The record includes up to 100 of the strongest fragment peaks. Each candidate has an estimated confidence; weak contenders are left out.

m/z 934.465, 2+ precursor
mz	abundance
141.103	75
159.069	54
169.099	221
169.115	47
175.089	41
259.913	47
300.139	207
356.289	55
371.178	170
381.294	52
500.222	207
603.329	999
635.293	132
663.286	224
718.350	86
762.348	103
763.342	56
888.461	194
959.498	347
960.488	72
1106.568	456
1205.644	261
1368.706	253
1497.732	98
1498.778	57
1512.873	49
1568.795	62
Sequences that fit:
- PAMAEYVFAAVDPSFPR - confident
Elemental formula: C87H126N20O24S
Calculated monoisotopic mass: 1866.8975 Da
Matched intensity: 89%
Backbone bonds with an ion: 10 of 16
Protein match: Aconitase (SAMN02745219_01632, A0A1M6G4Z4)
Location: 497-513
Cleavage: one end was not made by the enzyme
Order not shown by the fragments: P1-A2, A10-V11, P13-R17
Marked peaks: 603.329 y5, 718.350 y6, 888.461 y8, 959.498 y9, 1106.568 y10, 1205.644 y11, 1368.706 y12, 1497.732 y13, 1568.795 y14, 169.099 b2, 300.139 b3, 371.178 b4, 500.222 b5, 663.286 b6, 762.348 b7, 141.103 a2, 635.293 a6

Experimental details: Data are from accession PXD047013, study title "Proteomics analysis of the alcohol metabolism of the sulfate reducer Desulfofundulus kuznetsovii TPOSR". This one is from Desulfofundulus sp. TPOSR. Sample details: strain: TPOSR (DSM 110707); genome: GCF_011393055.1; material: cells; treatment: lactate (20 mM) as electron donor; time: mid-exponential phase. enzyme=trypsin. For these measurements the instrument was Orbitrap Exploris 480 and fragmentation was done by HCD.